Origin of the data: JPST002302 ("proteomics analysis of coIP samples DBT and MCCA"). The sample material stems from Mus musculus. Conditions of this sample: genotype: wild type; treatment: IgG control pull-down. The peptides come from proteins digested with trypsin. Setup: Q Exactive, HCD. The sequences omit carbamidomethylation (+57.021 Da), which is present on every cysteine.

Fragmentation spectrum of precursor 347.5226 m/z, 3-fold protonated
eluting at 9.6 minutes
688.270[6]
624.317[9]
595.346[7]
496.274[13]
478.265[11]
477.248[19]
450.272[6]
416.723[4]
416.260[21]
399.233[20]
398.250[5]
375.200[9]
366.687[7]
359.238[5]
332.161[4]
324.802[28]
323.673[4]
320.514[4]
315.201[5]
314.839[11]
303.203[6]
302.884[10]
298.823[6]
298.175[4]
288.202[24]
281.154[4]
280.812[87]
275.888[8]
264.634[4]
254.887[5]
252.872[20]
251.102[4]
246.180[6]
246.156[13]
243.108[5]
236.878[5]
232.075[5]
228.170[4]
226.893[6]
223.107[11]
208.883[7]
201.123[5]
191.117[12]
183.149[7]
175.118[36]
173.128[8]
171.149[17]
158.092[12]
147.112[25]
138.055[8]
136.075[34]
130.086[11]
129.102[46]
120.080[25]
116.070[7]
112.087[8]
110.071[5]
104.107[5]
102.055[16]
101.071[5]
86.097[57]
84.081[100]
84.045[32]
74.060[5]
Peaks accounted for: 84.081 immonium K-NH3 | 86.097 immonium L/I | 175.118 y1 | 136.075 immonium Y | 84.045 immonium Q-NH3 | 288.202 y2 | 416.260 y3 | 399.233 y3-NH3 | 158.092 y1-NH3 | 478.265 b4 | 112.087 immonium R-NH3 | 450.272 a4 | 101.071 immonium Q | 398.250 y3-H2O | 315.201 b3 | 298.175 b3-NH3 | 228.170 b2
First choice: KVSYM[Oxidation]QLR (near certain, 99%)
PTMs: oxidation on M5
Formula: C45H77N13O13S
Explained intensity: 41%
Protein match: Desmoplakin (Dsp, E9Q557)